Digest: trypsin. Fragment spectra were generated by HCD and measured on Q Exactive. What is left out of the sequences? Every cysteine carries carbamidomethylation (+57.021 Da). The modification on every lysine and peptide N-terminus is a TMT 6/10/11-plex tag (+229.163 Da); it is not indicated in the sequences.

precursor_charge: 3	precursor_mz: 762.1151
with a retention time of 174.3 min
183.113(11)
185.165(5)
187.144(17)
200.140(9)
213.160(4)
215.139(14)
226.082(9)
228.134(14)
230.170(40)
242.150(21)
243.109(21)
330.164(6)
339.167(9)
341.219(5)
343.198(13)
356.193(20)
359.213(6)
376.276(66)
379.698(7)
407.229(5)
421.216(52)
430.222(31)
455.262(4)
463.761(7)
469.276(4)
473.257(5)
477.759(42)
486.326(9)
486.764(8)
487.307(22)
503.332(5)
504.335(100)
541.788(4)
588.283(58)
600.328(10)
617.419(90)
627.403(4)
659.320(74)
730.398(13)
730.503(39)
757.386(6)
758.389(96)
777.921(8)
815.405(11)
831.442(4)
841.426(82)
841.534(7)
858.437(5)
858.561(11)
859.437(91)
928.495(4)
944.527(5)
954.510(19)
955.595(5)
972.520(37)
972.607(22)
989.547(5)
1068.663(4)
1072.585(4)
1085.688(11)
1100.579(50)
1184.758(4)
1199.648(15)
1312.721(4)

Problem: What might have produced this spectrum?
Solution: ENDAVTIQVLNQLIQK
Estimated probability: 0.99

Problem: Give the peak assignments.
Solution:
- VL-CO internal, 185.165
- TI-CO internal, 187.144
- QV-CO internal, 200.140
- VL internal, 213.160
- TI internal, 215.139
- QV internal, 228.134
- cleaved tag, 230.170
- IQ internal, 242.150
- NQ internal, 243.109
- IQV internal, 341.219
- TIQ internal, 343.198
- LNQ internal, 356.193
- b1, 359.213
- y1, 376.276
- QVLN internal, 455.262
- LNQL internal, 469.276
- b2, 473.257
- y2-H2O, 486.326
- y2-NH3, 487.307
- y2, 504.335
- b3, 588.283
- y3, 617.419
- b4, 659.320
- a5, 730.398
- y4, 730.503
- b5, 758.389
- a6, 831.442
- b6-H2O, 841.426
- y5-NH3, 841.534
- y5, 858.561
- b6, 859.437
- a7, 944.527
- b7-H2O, 954.510
- b7, 972.520
- y6, 972.607
- y7-NH3, 1068.663
- a8, 1072.585
- y7, 1085.688
- b8, 1100.579
- y8, 1184.758
- b9, 1199.648
- b10, 1312.721